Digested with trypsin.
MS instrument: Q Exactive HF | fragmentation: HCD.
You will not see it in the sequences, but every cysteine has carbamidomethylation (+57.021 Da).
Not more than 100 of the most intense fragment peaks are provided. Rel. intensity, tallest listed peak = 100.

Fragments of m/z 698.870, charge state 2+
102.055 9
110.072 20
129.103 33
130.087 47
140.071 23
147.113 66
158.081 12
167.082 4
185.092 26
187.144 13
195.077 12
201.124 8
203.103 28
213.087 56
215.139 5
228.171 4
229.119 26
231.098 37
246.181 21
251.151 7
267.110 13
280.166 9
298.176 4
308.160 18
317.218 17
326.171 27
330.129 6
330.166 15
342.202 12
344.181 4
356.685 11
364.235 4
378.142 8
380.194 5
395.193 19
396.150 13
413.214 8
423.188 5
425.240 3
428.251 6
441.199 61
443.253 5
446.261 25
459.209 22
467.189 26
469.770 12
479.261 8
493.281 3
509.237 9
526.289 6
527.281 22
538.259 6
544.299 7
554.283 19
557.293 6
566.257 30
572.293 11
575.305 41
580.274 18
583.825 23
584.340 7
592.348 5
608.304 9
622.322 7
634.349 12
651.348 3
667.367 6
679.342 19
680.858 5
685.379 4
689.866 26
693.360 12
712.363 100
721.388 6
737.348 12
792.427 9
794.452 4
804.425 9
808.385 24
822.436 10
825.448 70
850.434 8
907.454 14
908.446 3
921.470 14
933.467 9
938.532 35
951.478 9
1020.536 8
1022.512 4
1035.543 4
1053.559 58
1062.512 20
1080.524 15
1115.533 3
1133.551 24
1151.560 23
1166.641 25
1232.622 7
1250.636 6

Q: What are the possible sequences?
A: {"ETLDLLHEEAVK": "99%"}

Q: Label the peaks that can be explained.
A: y6 712.36, y7 825.45, y1 147.11, b4-H2O 441.20, y9 1053.56, b2-H2O 213.09, y1-NH3 130.09, y5 575.31, b2 231.10, y8 938.53, y1-H2O 129.10, a2 203.10, b3-H2O 326.17, parent-H2O^2 689.87, HEEA internal 467.19, LD internal 229.12, y4 446.26, y10 1166.64, b10-H2O 1133.55, y10^2 583.83, b10 1151.56, y9^2 527.28, b4 459.21, y2 246.18, immonium H 110.07, b9-H2O 1062.51, b5-H2O 554.28, y3 317.22, b9 1080.52, TLD internal 330.17, HE internal 267.11, HEE internal 396.15, TL-CO internal 187.14, y8^2 469.77, y11^2 634.35, LDL internal 342.20, b5 572.29, y6^2 356.69, b7 822.44, b8-H2O 933.47, b8 951.48, LHEE internal 509.24, b7-H2O 804.43, a1 102.06, LD-CO internal 201.12, HEE-H2O internal 378.14, DLLH internal 479.26, a5 544.30, b11-H2O 1232.62, LH internal 251.15, b11 1250.64, b6-H2O 667.37, y4-H2O 428.25, y5-H2O 557.29, EEA internal 330.13, LHE internal 380.19, TL internal 215.14, TLDL internal 443.25, LLH internal 364.24, b6 685.38, b3 344.18, y9-H2O 1035.54, y2-H2O 228.17, LLHE internal 493.28